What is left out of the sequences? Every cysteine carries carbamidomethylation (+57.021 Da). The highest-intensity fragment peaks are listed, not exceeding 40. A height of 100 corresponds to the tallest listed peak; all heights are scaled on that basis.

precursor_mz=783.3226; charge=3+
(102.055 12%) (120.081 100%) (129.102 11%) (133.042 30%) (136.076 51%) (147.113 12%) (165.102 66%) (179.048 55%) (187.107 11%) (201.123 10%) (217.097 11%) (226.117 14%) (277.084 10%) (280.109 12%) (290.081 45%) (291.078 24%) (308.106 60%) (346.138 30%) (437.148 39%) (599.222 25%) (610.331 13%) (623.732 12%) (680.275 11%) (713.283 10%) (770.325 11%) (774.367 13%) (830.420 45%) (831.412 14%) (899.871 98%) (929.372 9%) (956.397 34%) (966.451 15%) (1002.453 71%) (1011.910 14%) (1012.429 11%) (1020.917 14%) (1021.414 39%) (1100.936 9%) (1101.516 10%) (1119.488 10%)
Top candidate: FCEIGSDDCYVGDGYSYRGK
How sure: almost certain
Next best: none found
PTMs: only the fixed ones
Precursor error: -2.6 ppm
Cleavages seen: 10 of 19
Protein match: Factor VII-activating protease (HABP2, Q14520)
Taxon: Homo sapiens
Precursor neutral mass: 2346.946 Da
Fragment assignments:
147.113 → y1
610.331 → y5
830.420 → y7
1002.453 → y9
1101.516 → y10
770.325 → y13^2
899.871 → y16^2
956.397 → y17^2
1020.917 → y18^2
1100.936 → y19^2
308.106 → b2
437.148 → b3
129.102 → y1-H2O
187.107 → y2-NH3
1011.910 → y18-H2O^2
1012.429 → y18-NH3^2
280.109 → a2
290.081 → int(CE)
102.055 → immonium E
120.081 → immonium F
133.042 → immonium C(cam)
136.076 → immonium Y

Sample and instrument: The specimen is from Homo sapiens. The protease used was trypsin. Ion dissociation was performed by HCD.